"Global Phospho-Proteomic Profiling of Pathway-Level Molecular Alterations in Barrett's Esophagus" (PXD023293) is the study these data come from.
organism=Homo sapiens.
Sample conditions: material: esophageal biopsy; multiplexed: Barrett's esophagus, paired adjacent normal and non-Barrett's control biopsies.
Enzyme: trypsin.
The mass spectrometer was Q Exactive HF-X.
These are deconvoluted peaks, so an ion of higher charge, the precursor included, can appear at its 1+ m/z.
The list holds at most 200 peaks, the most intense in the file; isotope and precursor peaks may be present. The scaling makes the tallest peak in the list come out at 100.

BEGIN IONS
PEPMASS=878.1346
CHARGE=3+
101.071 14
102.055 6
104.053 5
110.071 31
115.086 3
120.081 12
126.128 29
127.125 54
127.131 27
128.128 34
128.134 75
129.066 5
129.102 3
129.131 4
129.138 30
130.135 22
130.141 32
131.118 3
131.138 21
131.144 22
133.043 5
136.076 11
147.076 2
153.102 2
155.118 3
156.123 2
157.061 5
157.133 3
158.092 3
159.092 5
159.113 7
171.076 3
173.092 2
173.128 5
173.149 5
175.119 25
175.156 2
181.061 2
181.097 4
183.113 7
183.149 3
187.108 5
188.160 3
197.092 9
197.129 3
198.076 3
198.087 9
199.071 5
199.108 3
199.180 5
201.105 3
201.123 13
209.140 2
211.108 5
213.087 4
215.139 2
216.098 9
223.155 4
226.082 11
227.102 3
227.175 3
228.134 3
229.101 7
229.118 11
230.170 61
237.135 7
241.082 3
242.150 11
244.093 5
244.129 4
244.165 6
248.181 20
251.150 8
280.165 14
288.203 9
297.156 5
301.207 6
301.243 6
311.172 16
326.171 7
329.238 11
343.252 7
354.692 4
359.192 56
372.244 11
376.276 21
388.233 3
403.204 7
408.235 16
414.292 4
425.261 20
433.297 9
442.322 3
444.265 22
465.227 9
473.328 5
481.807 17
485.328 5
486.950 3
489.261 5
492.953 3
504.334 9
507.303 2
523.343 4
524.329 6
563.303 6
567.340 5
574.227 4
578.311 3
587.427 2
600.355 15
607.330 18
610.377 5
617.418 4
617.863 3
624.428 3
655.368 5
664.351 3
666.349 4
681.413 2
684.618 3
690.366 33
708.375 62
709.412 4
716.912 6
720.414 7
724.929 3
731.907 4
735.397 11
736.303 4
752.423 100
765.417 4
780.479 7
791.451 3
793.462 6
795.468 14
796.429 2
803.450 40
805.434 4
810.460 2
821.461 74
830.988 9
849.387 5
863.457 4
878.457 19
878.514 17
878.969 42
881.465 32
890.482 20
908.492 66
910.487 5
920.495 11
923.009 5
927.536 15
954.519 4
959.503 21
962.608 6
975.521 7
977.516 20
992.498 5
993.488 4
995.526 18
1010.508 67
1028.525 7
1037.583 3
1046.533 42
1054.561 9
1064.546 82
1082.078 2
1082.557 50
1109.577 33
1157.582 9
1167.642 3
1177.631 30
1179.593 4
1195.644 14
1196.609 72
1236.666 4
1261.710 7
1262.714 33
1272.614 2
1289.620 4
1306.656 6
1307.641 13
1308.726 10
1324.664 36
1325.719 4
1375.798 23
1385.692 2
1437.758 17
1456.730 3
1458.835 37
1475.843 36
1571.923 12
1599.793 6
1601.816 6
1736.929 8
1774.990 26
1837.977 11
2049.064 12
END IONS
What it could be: {"[+229.1629]-VDYTLSSSLLQSVEEPMVHLR": 0.99}
Modifications: a TMT 6/10/11-plex tag on the N-terminus; Calculated monoisotopic mass: 2631.3781 Da; Share of listed intensity explained: 64%; Cleavages seen: 20 of 20; From protein: COMM domain-containing protein 4 (COMMD4, Q9H0A8)
Marked peaks:
  752.423 y6
  1064.546 b8-H2O
  128.134 tag reporter
  821.461 b5
  1196.609 y10
  1010.508 y8
  908.492 b6
  708.375 b4
  230.170 intact tag
  127.125 tag reporter
  1082.557 b8
  803.450 b5-H2O
  1324.664 y11
  128.128 tag reporter
  690.366 b4-H2O
  1109.577 y9
  130.141 tag reporter
  881.465 y7
  110.071 immonium H
  1177.631 b9-H2O
  129.138 tag reporter
  126.128 tag reporter
  127.131 tag reporter
  175.119 y1
  444.265 b2
  131.144 tag reporter
  130.135 tag reporter
  131.138 tag reporter
  890.482 b6-H2O
  425.261 y3
  977.516 b7-H2O
  607.330 b3
  995.526 b7
  1437.758 y12
  408.235 y3-NH3
  101.071 immonium Q
  1195.644 b9
  201.123 internal-LS
  1307.641 y11-NH3
  229.118 internal-VE
  242.150 internal-LQ
  329.238 b1
  735.397 y6-NH3
  136.076 immonium Y
  1308.726 b10
  288.203 y2
  465.227 internal-PMVH
  198.087 internal-QS-H2O
  216.098 internal-QS
  1054.561 a8
  251.150 internal-HL
  159.113 internal-SV-CO
  229.101 internal-PM
  183.113 internal-LS-H2O
  237.135 internal-VH
  301.243 a1
  102.055 immonium E
  1306.656 y11-H2O
  524.329 y4
  793.462 a5
  992.498 y8-H2O
  187.108 internal-SV
  104.053 immonium M
  655.368 y5
  211.108 internal-VE-H2O
  199.180 internal-LL-CO
  173.128 internal-LS-CO
  863.457 y7-H2O
  129.131 tag reporter
  993.488 y8-NH3
  223.155 internal-HL-CO
  578.311 internal-PMVHL
  201.105 internal-PM-CO
  158.092 y1-NH3
  227.102 internal-EP
  227.175 internal-LL
  1167.642 a9
  199.108 internal-EP-CO
  197.129 internal-TL-H2O
  507.303 y4-NH3
  209.140 internal-VH-CO
  215.139 internal-TL